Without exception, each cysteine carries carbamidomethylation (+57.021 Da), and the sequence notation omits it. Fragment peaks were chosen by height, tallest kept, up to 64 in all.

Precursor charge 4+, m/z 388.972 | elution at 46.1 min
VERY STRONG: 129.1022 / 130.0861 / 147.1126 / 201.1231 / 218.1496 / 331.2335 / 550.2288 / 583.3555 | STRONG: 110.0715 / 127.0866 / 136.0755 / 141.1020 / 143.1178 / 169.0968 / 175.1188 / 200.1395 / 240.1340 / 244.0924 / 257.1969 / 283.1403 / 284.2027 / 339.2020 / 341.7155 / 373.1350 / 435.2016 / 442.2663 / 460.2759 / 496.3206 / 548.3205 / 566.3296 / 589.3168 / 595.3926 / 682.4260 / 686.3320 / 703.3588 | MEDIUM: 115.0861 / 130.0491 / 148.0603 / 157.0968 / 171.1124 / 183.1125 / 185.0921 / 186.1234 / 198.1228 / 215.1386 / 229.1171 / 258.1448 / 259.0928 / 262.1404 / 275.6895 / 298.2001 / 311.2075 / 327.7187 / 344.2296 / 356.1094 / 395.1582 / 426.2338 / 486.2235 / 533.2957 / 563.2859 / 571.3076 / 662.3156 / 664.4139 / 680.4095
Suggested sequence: KKPAAVSPANEELAK
How sure: firm
Alternatives: none
Share of listed intensity explained: 67%
Cleavages seen: 10 of 14
Measured neutral mass: 1551.859 Da
Ion assignments: 147.1126 is y(1), 218.1496 is y(2), 331.2335 is y(3), 460.2759 is y(4), 589.3168 is y(5), 703.3588 is y(6), 257.1969 is b(2), 129.1022 is b(2)²⁺, 496.3206 is b(5), 595.3926 is b(6), 298.2001 is b(6)²⁺, 682.4260 is b(7), 341.7155 is b(7)²⁺, 130.0861 is y(1)-NH3, 200.1395 is y(2)-H2O, 201.1231 is y(2)-NH3, 442.2663 is y(4)-H2O, 571.3076 is y(5)-H2O, 686.3320 is y(6)-NH3, 664.4139 is b(7)-H2O, 141.1020 is PA-CO internal, 143.1178 is AV-CO internal, 157.0968 is SP-CO internal, 169.0968 is PA internal, 171.1124 is AV internal, 185.0921 is SP internal, 240.1340 is PAA internal, 244.0924 is NE internal, 258.1448 is AVS internal, 259.0928 is EE internal, 283.1403 is PAN internal, 339.2020 is PAAV internal, 373.1350 is NEE internal, 426.2338 is PAAVS internal

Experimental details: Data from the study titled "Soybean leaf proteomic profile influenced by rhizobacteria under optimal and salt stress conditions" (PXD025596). Sample organism: Glycine max. Recorded for this sample: material: leaf; setting: growth chamber, vermiculite; time: 28 days after planting. Cleaved with trypsin. Instrument used: Q Exactive HF.